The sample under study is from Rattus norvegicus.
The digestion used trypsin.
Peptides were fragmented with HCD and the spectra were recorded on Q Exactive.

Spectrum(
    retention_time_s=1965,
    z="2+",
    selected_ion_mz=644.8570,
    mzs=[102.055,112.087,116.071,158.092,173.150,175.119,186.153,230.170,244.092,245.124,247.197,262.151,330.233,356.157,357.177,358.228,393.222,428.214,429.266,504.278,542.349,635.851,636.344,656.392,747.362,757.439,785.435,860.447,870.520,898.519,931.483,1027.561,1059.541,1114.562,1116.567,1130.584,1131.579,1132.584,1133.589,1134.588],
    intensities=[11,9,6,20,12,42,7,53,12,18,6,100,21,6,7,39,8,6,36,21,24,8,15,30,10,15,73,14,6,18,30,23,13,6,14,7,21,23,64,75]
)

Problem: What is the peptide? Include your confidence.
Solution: (tmt)-QALNEIESR
Assignment confidence: 99%

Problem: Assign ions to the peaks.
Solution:
y1: 175.119
y2: 262.151
y4: 504.278
y6: 747.362
y7: 860.447
y8: 931.483
b1: 358.228
b2: 429.266
b3: 542.349
b4: 656.392
b5: 785.435
b6: 898.519
b7: 1027.561
y1-NH3: 158.092
y2-NH3: 245.124
a1: 330.233
a5: 757.439
a6: 870.520
prec-H2O(2+): 635.851
prec-NH3(2+): 636.344
internal-NE: 244.092
internal-LNE: 357.177
internal-ALNE: 428.214
Imm-E: 102.055
Imm-R-NH3: 112.087
whole tag: 230.170

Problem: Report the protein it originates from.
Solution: Syntaxin-2 (Stx2, P50279), residues 191 to 199 (shared; other genes: 1).

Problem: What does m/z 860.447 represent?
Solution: You are looking at y7 at m/z 860.447, which corresponds to the last 7 residues (LNEIESR), charge 1+.